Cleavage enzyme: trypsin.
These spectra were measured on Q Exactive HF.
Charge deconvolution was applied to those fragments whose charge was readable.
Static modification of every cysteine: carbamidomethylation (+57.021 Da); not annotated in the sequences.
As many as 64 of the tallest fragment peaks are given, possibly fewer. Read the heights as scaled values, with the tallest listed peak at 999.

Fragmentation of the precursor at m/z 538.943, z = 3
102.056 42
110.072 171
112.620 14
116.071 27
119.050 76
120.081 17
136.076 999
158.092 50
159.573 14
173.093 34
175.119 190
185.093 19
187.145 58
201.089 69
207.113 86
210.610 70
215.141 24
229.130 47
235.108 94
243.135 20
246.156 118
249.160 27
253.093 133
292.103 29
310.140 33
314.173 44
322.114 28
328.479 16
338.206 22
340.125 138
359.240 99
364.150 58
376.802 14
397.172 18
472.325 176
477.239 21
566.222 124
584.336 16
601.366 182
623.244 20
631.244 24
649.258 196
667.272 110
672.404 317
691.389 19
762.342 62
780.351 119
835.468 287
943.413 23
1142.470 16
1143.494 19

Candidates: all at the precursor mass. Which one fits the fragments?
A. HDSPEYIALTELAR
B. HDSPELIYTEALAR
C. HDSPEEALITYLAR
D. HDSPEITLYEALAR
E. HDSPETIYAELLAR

Option E: HDSPETIYAELLAR.

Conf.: very high, 99%
Fragment ions:
102.056,imm(E)
110.072,imm(H)
136.076,imm(Y)
158.092,y1-NH3
173.093,internal-AE-CO
175.119,y1
185.093,internal-SP
187.145,internal-TI-CO
201.089,internal-AE
207.113,internal-YA-CO
215.141,internal-TI
229.130,y2-NH3
235.108,internal-YA
243.135,internal-EL
246.156,y2
253.093,b2
314.173,internal-AEL
322.114,b3-H2O
340.125,b3
359.240,y3
364.150,internal-YAE
472.325,y4
566.222,b5
584.336,y5-NH3
601.366,y5
649.258,b6-H2O
667.272,b6
672.404,y6
762.342,b7-H2O
780.351,b7
835.468,y7
943.413,b8
1143.494,b10